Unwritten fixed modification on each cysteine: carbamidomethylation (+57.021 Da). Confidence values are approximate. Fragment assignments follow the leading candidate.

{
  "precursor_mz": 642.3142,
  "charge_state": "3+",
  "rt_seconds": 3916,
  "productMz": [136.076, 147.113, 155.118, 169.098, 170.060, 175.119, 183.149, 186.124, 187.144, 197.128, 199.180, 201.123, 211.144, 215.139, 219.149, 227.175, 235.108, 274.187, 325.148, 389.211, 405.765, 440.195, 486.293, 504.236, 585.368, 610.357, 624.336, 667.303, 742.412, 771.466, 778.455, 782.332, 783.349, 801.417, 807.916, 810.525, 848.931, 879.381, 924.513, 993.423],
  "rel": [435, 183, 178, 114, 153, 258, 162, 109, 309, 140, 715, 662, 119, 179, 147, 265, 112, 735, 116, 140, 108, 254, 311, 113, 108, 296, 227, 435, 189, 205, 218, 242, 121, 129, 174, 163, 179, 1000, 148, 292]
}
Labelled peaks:
175.119 → y1
274.187 → y2
389.211 → y3
504.236 → y4
667.303 → y5
782.332 → y6
879.381 → y7
440.195 → y7++
993.423 → y8
227.175 → b2
325.148 → y5-H2O++
801.417 → b8-H2O
199.180 → a2
201.123 → internal SI
136.076 → imm(Y)
Assignment: LIYSPTGSINPDYDDVR
Estimated confidence: 0.99
Alternatives: -
Elemental formula: C85H129N21O30
Theoretical neutral mass: 1923.9214 Da
Error: -0.3 ppm
Bond coverage: 9 of 16
Neutral mass: 1923.921 Da
Order taken from the database: Y3-I9

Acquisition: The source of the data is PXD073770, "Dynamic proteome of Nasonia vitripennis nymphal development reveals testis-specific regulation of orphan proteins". Source species: Nasonia vitripennis. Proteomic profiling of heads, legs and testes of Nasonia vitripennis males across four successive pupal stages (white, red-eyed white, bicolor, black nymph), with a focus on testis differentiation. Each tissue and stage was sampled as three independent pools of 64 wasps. Digestion of the proteins employed trypsin. Acquisition instrument: Q Exactive HF.